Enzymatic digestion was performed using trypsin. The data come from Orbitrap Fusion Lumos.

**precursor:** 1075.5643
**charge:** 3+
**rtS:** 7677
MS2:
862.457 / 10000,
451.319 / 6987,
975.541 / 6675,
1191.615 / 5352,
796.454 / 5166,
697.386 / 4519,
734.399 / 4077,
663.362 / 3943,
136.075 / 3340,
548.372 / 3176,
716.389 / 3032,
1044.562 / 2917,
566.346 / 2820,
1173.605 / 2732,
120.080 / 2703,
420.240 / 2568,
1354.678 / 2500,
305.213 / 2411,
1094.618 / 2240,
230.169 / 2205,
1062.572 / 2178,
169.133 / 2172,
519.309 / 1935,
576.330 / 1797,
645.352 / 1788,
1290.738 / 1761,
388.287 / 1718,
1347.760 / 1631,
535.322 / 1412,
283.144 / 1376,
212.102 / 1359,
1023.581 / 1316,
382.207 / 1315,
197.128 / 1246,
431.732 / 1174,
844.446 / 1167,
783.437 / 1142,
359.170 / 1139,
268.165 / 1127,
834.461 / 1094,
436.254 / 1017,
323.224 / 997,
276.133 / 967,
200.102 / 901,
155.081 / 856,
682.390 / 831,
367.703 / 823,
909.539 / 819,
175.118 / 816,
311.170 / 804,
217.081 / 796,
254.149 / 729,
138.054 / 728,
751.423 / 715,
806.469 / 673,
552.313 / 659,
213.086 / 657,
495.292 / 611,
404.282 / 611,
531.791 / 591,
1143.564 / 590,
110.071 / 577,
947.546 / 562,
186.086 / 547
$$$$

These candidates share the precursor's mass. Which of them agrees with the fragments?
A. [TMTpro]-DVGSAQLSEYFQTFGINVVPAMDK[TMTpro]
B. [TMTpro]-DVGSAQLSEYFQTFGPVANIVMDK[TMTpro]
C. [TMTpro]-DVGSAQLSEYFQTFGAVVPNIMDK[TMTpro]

Choice B ([TMTpro]-DVGSAQLSEYFQTFGPVANIVMDK[TMTpro]).

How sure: 99%
Assignments:
* 451.319 = y1
* 566.346 = y2
* 697.386 = y3
* 796.454 = y4
* 909.539 = y5
* 1023.581 = y6
* 1094.618 = y7
* 1290.738 = y9
* 1347.760 = y10
* 420.240 = b1
* 519.309 = b2
* 576.330 = b3
* 663.362 = b4
* 734.399 = b5
* 862.457 = b6
* 975.541 = b7
* 1062.572 = b8
* 1191.615 = b9
* 1354.678 = b10
* 645.352 = b4-H2O
* 716.389 = b5-H2O
* 844.446 = b6-H2O
* 1044.562 = b8-H2O
* 1173.605 = b9-H2O
* 834.461 = a6
* 947.546 = a7
* 155.081 = internal-GP
* 169.133 = internal-PV-CO
* 186.086 = internal-AN
* 197.128 = internal-PV
* 200.102 = internal-AQ
* 217.081 = internal-SE
* 254.149 = internal-GPV
* 268.165 = internal-PVA
* 276.133 = internal-FQ
* 382.207 = internal-PVAN
* 495.292 = internal-PVANI
* 120.080 = F immonium
* 136.075 = Y immonium
* 305.213 = intact tag